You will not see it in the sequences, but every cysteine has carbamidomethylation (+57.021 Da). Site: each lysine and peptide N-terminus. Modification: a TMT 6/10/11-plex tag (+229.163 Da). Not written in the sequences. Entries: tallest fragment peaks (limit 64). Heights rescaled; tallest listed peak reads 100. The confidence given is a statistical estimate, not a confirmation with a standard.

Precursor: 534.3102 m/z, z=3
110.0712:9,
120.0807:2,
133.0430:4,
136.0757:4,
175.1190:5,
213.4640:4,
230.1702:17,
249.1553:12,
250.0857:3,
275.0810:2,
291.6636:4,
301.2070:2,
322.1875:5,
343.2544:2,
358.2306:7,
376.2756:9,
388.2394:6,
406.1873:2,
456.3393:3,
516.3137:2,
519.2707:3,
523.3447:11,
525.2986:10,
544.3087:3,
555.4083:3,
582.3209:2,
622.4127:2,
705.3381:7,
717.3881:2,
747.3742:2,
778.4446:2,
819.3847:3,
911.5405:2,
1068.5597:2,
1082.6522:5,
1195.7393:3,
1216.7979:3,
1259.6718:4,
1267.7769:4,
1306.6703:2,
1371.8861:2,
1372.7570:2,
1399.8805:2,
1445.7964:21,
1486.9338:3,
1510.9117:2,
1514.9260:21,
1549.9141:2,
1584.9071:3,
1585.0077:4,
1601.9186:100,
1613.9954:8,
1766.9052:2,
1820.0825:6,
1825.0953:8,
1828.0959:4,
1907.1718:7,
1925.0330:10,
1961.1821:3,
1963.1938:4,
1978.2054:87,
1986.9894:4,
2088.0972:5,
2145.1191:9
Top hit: ILVANRGEIACR - 0.90
Modifications: only the fixed ones | Calculated monoisotopic mass: 1599.9082 Da | Bond coverage: 7 of 11 | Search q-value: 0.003 | Neutral mass: 1599.909 Da
What each peak is:
y1 175.1190
y3 406.1873
y4 519.2707
y6 705.3381
b1 343.2544
b2 456.3393
b3 555.4083
b8 1082.6522
b9 1195.7393
C(cam) immonium 133.0430
cleaved tag 230.1702

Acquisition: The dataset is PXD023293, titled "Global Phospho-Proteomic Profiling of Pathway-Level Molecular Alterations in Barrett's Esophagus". Material from Homo sapiens was analysed. Experimental condition: material: esophageal biopsy; multiplexed: Barrett's esophagus, paired adjacent normal and non-Barrett's control biopsies. Protease: trypsin. Spectra were acquired on Q Exactive HF-X. Note that fragments of known charge are reported as if singly charged.